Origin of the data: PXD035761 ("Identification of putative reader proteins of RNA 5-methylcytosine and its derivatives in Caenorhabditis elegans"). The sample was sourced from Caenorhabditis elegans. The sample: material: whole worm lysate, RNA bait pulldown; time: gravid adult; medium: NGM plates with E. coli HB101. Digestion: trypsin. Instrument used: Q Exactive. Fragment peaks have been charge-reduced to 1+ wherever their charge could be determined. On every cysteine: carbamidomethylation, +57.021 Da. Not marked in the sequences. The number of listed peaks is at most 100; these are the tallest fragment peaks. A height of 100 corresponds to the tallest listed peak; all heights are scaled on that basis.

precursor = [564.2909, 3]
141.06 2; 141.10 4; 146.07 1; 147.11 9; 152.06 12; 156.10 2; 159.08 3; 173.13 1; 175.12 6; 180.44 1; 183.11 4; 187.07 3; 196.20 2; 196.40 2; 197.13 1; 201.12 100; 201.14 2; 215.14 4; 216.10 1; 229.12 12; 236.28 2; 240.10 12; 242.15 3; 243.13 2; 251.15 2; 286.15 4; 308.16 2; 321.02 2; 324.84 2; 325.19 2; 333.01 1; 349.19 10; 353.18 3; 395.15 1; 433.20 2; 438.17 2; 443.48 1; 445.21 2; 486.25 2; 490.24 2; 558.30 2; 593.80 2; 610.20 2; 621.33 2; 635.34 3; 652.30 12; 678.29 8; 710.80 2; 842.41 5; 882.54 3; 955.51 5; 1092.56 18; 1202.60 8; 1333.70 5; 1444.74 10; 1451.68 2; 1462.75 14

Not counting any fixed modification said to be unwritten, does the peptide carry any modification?
No, there is none to report.

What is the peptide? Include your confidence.
1) DLEIQHLNELHAMK (secure)

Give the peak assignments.
y1 at 147.11; y3 at 349.19; y4 at 486.25; y7 at 842.41; y8 at 955.51; y9 at 1092.56; y11 at 1333.70; y12 at 1462.75; b2 at 229.12; y10-H2O at 1202.60; y12-H2O at 1444.74; a2 at 201.12; LE-CO internal at 215.14; IQ internal at 242.15; LE internal at 243.13; HL internal at 251.15